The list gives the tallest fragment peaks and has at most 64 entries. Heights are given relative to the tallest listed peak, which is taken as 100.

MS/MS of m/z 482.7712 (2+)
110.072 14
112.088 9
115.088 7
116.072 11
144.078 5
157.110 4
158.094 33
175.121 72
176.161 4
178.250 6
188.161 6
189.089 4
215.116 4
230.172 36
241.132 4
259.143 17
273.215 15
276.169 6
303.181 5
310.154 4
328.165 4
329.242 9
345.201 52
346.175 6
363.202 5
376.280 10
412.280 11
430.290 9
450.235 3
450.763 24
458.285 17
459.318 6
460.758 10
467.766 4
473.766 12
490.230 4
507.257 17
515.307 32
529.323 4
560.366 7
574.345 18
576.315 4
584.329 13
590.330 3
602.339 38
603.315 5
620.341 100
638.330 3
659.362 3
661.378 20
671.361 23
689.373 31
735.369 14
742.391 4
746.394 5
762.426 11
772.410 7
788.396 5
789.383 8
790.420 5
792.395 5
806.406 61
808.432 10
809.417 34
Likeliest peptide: (tmt)-DLGSSTR
Confidence: confident
Formula: C36[13C]4H70N11[15N]O15
Calculated mass: 963.5188 Da
Error: +9.4 ppm
Share of listed intensity explained: 65%
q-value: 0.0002
From protein: NADH:flavin oxidoreductase/NADH oxidase (Dhaf_4536, B8FWN9)
Position in protein: 572-578
Taxon: Desulfitobacterium hafniense
Precursor neutral mass: 963.528 Da
Residues whose order the peaks leave open: none
Assignments:
- immonium R-NH3, 112.09
- y1-H2O, 157.11
- y1-NH3, 158.09
- y1, 175.12
- int. ST, 189.09
- tag ion, 230.17
- y2-NH3, 259.14
- y2, 276.17
- b1, 345.20
- y3-NH3, 346.18
- y3, 363.20
- a2, 430.29
- y4, 450.24
- b2, 458.29
- prec-H2O^2, 473.77
- y5-NH3, 490.23
- y5, 507.26
- b3, 515.31
- a4, 574.35
- b4-H2O, 584.33
- b4, 602.34
- y6-NH3, 603.32
- y6, 620.34
- a5, 661.38
- b5-H2O, 671.36
- b5, 689.37
- a6, 762.43
- b6-H2O, 772.41
- b6, 790.42

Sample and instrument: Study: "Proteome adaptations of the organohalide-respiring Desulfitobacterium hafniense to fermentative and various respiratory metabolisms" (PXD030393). The sample was obtained from Desulfitobacterium hafniense DCB-2. The sample: strain: DCB-2; material: cells; extract: OFF-Gel peptide fraction; fraction: 07. Proteins were digested with trypsin. Spectra were recorded on Orbitrap Fusion Lumos using HCD fragmentation.